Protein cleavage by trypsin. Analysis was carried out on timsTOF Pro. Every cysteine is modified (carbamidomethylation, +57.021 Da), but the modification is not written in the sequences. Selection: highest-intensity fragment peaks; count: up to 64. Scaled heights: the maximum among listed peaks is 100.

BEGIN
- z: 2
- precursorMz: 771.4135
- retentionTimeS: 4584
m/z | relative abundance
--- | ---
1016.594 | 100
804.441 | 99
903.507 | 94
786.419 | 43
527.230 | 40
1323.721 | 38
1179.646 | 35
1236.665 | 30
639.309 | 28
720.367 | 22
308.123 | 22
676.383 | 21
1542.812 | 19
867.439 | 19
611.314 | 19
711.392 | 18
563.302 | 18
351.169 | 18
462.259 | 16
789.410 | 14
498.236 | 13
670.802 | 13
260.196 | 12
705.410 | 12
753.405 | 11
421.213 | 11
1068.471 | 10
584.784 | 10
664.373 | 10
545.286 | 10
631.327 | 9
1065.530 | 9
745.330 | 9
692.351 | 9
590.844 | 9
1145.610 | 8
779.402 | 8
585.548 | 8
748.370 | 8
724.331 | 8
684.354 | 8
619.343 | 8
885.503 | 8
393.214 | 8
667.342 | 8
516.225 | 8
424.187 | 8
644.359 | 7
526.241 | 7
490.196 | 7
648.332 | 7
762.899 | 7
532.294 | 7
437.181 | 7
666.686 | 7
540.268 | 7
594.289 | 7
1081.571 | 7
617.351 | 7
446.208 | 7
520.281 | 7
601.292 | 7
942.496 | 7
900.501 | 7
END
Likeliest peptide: FASGYLVQLTSDIK
Reliability: almost certain, 99%
Mods: none
Mass error: -0.8 ppm
Intensity explained: 57%
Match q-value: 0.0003
Order taken from the database: F1-A2, S11-D12, I13-K14
Matched peaks: 260.196 [y2] | 462.259 [y4] | 563.302 [y5] | 676.383 [y6] | 804.441 [y7] | 903.507 [y8] | 1016.594 [y9] | 1179.646 [y10] | 1236.665 [y11] | 1323.721 [y12] | 639.309 [b6] | 545.286 [y5-H2O] | 786.419 [y7-H2O] | 885.503 [y8-H2O] | 720.367 [b7-H2O] | 611.314 [a6] | 762.899 [p-NH3++] | 308.123 [SGY internal]